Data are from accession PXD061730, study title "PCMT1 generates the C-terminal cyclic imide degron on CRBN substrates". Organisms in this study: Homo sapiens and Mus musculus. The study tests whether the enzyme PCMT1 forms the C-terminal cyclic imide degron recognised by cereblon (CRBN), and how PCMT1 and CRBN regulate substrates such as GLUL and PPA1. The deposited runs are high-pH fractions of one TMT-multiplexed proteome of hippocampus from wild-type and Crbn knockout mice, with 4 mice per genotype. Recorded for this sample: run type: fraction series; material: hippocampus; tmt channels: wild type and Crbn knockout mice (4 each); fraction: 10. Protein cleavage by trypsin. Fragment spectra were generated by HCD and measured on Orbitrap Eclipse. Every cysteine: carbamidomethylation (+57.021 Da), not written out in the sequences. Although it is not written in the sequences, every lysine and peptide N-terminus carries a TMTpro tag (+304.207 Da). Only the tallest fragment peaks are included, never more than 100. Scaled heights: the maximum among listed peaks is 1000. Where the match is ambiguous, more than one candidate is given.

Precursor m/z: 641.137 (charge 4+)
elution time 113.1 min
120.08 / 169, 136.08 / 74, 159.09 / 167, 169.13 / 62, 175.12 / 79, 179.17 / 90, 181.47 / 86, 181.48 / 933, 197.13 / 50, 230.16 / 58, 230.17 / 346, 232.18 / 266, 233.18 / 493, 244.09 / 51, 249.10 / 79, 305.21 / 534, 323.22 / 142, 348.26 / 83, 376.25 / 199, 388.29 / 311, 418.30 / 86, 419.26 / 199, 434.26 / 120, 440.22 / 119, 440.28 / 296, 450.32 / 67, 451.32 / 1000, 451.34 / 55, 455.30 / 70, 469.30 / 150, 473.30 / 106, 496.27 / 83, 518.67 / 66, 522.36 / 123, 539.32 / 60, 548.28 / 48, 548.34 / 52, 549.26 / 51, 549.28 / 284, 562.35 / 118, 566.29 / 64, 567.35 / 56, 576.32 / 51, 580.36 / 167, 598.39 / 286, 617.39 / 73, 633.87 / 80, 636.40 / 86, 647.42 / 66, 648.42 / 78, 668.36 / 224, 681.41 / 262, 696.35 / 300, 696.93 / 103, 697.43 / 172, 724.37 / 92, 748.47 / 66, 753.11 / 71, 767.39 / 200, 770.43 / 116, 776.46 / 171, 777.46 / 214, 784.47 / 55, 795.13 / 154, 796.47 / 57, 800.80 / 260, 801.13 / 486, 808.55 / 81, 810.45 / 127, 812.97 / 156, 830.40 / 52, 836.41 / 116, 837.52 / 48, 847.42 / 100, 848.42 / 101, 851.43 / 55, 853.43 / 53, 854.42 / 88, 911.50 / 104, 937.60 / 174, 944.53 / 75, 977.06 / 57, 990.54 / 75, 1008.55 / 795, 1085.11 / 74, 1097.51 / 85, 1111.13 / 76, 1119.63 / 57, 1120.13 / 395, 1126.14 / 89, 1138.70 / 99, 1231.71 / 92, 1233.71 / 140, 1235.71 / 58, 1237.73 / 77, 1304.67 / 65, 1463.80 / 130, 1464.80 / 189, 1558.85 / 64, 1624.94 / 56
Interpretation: AKEPSKPTETEK
Est. probability: 0.99
Modified residues: only the fixed ones
Elemental formula: C89[13C]28H197N19[15N]8O34
Monoisotopic mass: 2560.5218 Da
Intensity explained: 28%
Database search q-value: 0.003
Taxon: Mus musculus
Precursor neutral mass: 2560.519 Da
Order not shown by the fragments: P4-K6
Fragment ions:
cleaved tag: 305.21
a1+: 348.26
b1+: 376.25
y1+: 451.32
b3++: 469.30
y6-NH3++: 496.27
b6+++: 518.67
y2-H2O+: 562.35
y2+: 580.36
int(PSK): 617.39
y3+: 681.41
b2+: 808.55
y4+: 810.45
y9++: 812.97
y5+: 911.50
b3+: 937.60
int(PSKPTE): 944.53
y6-H2O+: 990.54
y6+: 1008.55
y9+: 1624.94